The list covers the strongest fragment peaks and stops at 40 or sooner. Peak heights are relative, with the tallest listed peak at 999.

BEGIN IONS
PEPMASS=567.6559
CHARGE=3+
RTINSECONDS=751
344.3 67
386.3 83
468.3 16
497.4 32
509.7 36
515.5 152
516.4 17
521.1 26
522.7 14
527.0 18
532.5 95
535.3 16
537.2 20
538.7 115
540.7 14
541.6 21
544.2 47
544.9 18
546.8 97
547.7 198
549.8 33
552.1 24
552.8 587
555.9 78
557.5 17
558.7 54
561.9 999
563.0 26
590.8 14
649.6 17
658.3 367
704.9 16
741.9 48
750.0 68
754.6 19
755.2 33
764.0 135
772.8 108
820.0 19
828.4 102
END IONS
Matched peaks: y10^2 = 658.3 | b1 +[TMT6plex]-R = 386.3 | b10^2 = 764.0 | p-H2O^3 = 561.9
Candidates: {"[TMT6plex]-RRQVLMEQQQR": 0.75}
Neutral mass: 1699.946 Da

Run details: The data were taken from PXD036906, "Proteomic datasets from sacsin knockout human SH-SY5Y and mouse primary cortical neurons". Taxon: Mus musculus. Digestion protease: trypsin. The method of fragmentation was CID. Fragments were measured at unit resolution, so match them within 0.5 m/z.